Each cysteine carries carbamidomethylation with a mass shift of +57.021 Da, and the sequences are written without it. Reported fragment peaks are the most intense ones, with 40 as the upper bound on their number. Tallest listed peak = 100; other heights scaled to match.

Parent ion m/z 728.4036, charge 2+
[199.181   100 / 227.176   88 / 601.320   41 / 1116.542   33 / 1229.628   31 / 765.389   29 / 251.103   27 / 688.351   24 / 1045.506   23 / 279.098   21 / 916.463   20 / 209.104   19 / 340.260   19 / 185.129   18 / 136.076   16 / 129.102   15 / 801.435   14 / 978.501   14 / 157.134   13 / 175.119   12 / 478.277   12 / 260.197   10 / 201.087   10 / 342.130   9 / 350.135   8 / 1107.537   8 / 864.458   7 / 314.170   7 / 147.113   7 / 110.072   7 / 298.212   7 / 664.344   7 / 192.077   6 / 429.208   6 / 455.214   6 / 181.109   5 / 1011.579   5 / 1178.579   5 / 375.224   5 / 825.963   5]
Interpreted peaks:
mz,ion
199.181,a2
227.176,b2
601.320,y5
1116.542,y10
1229.628,y11
688.351,y6
1045.506,y9
916.463,y8
340.260,b3
185.129,internal-LA
129.102,y1-H2O
801.435,y7
157.134,internal-LA-CO
260.197,y2
201.087,internal-AE
342.130,internal-PED
314.170,internal-LAE
147.113,y1
298.212,internal-ILA
455.214,internal-PEDL
375.224,y3
Potential peptides:
1. LILAEDLSPEDLK - 99%
Modifications: none
Molecular formula: C65H110N14O23
Precursor error: +4.0 ppm
Intensity explained: 69%
Backbone bonds with an ion: 10 of 12
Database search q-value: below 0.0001
Protein's organism: Paracoccus denitrificans
Residues the ladder does not order: P9-E10
Looks chimeric with: DYAENVTADFGVR (2+), giving y1 175.119, b2 279.098, b3 350.135, y4 478.277, y6 664.344, y7 765.389, y8 864.458, y9 978.501, y10 1107.537, y11 1178.579

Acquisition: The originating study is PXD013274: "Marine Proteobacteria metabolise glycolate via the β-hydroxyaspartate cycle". The analysed material came from Paracoccus denitrificans PD1222. Conditions of this sample: strain: PD1222; material: cells; time: mid-exponential phase; extract: SDS lysate, tryptic peptides (SP3). Protease: trypsin. Spectra were acquired on Q Exactive.